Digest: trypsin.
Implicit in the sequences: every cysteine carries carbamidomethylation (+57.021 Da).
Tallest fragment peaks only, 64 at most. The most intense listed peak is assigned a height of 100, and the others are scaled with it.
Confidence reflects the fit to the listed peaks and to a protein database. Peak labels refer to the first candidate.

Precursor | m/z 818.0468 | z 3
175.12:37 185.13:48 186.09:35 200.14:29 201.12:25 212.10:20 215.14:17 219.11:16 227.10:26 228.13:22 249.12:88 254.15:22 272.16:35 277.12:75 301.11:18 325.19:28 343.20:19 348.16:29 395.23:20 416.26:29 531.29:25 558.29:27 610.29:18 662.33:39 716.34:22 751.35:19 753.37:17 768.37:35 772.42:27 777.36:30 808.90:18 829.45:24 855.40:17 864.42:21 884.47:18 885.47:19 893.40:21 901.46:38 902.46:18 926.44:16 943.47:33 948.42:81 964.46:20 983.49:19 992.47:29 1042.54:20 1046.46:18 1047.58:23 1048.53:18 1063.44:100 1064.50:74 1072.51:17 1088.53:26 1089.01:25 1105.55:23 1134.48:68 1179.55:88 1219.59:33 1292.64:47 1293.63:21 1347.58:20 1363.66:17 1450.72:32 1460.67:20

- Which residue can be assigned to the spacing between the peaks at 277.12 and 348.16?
  A residue mass of 71.04, that of alanine (A), matches the observed gap of 71.04.

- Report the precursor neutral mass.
  First m/z − 1.00728, then × 3: 2451.119 Da.

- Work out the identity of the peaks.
  175.12 is y1, 416.26 is y3, 531.29 is y4, 662.33 is y5, 777.36 is y6, 948.42 is y8, 1063.44 is y9, 1134.48 is y10, 1347.58 is y12, 1460.67 is y13, 1088.53 is y19 2+, 277.12 is b2, 348.16 is b3, 893.40 is b7, 992.47 is b8, 1105.55 is b9, 1219.59 is b10, 610.29 is b10 2+, 249.12 is a2

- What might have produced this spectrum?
  FEAFNFHVINVADGNDMDQLR
Confidence: firm
Alternative assignments: none found
Probable second peptide in the scan: LASALDYETLYTFK [z=2] - 185.13 is b2, 272.16 is b3, 343.20 is b4, 395.23 is y3, 558.29 is y4, 772.42 is y6, 901.46 is y7, 964.46 is b9, 1179.55 is y9, 1292.64 is y10